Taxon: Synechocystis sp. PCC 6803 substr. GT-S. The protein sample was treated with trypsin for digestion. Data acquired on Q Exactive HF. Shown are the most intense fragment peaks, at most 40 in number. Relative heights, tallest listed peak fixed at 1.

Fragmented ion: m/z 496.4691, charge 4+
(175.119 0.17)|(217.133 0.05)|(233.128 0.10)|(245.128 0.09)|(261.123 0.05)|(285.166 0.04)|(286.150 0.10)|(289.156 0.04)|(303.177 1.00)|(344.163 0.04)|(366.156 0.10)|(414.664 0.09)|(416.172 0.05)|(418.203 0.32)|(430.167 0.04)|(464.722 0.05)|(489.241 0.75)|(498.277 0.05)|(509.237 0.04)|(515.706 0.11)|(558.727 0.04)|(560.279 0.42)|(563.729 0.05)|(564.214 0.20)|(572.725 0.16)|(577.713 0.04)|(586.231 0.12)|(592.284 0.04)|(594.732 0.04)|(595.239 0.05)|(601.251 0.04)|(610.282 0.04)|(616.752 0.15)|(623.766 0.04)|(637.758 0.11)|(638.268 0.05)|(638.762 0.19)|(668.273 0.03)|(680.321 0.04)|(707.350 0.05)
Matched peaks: no assignments
Suggested sequence: no reliable match
Precursor neutral mass: 1981.847 Da